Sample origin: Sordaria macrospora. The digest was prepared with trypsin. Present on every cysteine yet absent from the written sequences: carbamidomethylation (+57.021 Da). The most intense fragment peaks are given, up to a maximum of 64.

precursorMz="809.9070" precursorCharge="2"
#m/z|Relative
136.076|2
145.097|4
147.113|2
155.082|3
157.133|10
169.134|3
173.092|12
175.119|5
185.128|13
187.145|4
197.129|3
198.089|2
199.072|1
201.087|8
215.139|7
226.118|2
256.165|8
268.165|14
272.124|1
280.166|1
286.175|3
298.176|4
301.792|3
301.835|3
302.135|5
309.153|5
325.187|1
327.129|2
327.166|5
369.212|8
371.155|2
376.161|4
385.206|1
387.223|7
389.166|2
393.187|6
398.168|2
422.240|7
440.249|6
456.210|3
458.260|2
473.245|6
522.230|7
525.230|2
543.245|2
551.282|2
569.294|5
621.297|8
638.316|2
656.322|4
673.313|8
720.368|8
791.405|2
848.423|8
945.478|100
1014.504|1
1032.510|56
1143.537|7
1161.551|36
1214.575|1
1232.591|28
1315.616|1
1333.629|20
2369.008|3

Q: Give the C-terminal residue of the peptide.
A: The residue is arginine (R).

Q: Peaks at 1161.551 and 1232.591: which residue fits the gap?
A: The residue matching the gap of 71.040 is alanine (A), residue mass 71.037.

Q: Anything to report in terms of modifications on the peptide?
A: Yes, namely dioxidation on W14.

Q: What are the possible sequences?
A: ATITAESPGAVVEW[Dioxidation]R
Match probability: 0.90

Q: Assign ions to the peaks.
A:
145.097,a2
155.082,b2-18
173.092,b2
175.119,y1
187.145,internal TI-28
197.129,internal TI-18
201.087,internal AE
215.139,internal TI
226.118,internal PGA
268.165,b3-18
286.175,b3
302.135,internal TAE
325.187,internal PGAV
369.212,b4-18
371.155,internal ESPG
376.161,y2-17
387.223,b4
389.166,internal TAES
393.187,y2
440.249,b5-18
458.260,b5
473.245,y8^2
522.230,y3
569.294,b6-18
621.297,y4
656.322,b7-18
720.368,y5
791.405,y6
848.423,y7
945.478,y8
1014.504,y9-18
1032.510,y9
1143.537,y10-18
1161.551,y10
1214.575,y11-18
1232.591,y11
1315.616,y12-18
1333.629,y12

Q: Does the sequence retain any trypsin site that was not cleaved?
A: Zero missed sites.

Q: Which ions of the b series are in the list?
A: b2, b3, b4 and b5.

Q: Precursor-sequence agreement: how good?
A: m/z (calc) = 809.9072; error = -0.2 ppm.

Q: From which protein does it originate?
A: Uncharacterized protein (SMACR_03183, A0A8S8ZYU0), residues 65 to 79.